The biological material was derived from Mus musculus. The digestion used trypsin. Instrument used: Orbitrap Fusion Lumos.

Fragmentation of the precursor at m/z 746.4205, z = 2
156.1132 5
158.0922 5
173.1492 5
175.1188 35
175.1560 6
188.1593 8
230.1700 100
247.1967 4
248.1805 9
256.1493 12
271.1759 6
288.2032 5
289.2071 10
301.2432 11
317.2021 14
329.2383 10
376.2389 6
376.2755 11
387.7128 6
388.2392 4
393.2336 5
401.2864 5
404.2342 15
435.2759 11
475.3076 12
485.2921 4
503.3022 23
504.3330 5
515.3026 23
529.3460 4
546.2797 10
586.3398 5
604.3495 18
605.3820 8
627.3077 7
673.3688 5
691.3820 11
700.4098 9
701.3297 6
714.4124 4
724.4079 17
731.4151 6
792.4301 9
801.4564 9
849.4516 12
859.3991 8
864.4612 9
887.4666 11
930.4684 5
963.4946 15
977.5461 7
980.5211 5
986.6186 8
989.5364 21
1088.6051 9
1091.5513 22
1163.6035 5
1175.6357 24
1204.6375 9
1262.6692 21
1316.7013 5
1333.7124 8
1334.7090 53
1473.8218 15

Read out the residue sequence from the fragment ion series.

The precursor at m/z 746.4205 with charge 2+ has a neutral mass of 1490.826 Da.

Reading the y ions from the C-terminus, with water plus a proton (19.018) as the start:
y1 175.1188: +156.1010 = R
y2 288.2032: +113.0844 = L/I
y3 401.2864: +113.0832 = L/I
y4 529.3460: +128.0596 = Q
y6 700.4098: +171.0638 = possibly G + N
y7 801.4564: +101.0466 = T
y9 989.5364: +188.0800 = possibly G + M, or S + T
y10 1088.6051: +99.0687 = V
y11 1175.6357: +87.0306 = S
Step from the final y ion to the whole peptide (MH+): 316.20 = S with the terminal +229.16

b ladder, starting at 1.007 for a proton, read from the N-terminus:
b1 317.2021: +316.1948 = S with the terminal +229.16
b2 404.2342: +87.0321 = S
b3 503.3022: +99.0680 = V
b4 604.3495: +101.0473 = T
b5 691.3820: +87.0325 = S
b6 792.4301: +101.0481 = T
b7 849.4516: +57.0215 = G
b8 963.4946: +114.0430 = N
b9 1091.5513: +128.0567 = Q
b10 1204.6375: +113.0862 = L/I
Between the last b ion and the whole peptide (MH+ - H2O): 269.19 = possibly L/I + R

The match is the peptide [+229.1629]-SSVTSTGNQLLR. Its calculated mass is 1490.826 Da. Note that the steps do not separate L from I.

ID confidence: 99%
Interpreted peaks:
158.0922  y(1)-NH3
175.1188  y(1)
230.1700  tag ion
271.1759  y(2)-NH3
288.2032  y(2)
289.2071  a(1)
317.2021  b(1)
376.2389  a(2)
401.2864  y(3)
404.2342  b(2)
475.3076  a(3)
485.2921  b(3)-H2O
503.3022  b(3)
529.3460  y(4)
586.3398  b(4)-H2O
604.3495  b(4)
673.3688  b(5)-H2O
691.3820  b(5)
700.4098  y(6)
792.4301  b(6)
801.4564  y(7)
849.4516  b(7)
963.4946  b(8)
989.5364  y(9)
1088.6051  y(10)
1091.5513  b(9)
1175.6357  y(11)
1204.6375  b(10)